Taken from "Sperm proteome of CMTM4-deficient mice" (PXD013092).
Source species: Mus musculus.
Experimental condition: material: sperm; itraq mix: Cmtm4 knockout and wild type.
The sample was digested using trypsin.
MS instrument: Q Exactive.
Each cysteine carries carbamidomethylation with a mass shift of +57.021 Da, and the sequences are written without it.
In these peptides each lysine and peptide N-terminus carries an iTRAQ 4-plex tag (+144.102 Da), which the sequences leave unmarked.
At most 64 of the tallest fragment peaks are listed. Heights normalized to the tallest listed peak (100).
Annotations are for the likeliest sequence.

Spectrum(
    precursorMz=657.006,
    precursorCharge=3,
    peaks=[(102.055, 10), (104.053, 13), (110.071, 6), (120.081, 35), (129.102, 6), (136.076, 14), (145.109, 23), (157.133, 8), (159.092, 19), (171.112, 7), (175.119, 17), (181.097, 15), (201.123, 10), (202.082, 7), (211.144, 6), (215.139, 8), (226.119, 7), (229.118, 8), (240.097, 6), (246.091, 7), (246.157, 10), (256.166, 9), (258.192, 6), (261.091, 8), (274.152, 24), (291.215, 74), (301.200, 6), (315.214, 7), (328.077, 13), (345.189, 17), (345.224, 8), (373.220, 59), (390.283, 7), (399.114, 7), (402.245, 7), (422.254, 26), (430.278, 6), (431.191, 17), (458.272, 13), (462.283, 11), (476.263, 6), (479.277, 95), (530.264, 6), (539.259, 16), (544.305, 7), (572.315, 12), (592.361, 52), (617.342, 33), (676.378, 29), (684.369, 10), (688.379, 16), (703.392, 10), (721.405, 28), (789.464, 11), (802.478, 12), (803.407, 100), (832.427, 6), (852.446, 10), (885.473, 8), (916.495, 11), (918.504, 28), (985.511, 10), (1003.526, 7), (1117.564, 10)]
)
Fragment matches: 291.22 y1 +K, 422.25 y2 +M, 479.28 y3 +G, 592.36 y4 +I, 721.41 y5 +E, 852.45 y6 +M, 274.15 b1 +E, 373.22 b2 +V, 617.34 b4 +PF, 688.38 b5 +A, 803.41 b6 +D, 916.50 b7 +L, 1003.53 b8 +S, 1117.56 b9 +N, 703.39 y5-H2O, 985.51 b8-H2O, 246.16 a1, 345.22 a2, 171.11 IG internal, 201.12 LS internal, 202.08 SN internal, 229.12 DL internal, 246.09 NM internal, 261.09 ME internal, 431.19 PFAD internal, 102.06 imm. E, 104.05 imm. M, 120.08 imm. F, 145.11 cleaved tag
Plausible peptides:
* EVPFADLSNMEIGMK, high
Mods: only the fixed ones
Elemental formula: C81[13C]6H141N19[15N]2O26S2
Intensity explained: 66%
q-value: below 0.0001
Order not shown by the fragments: P3-F4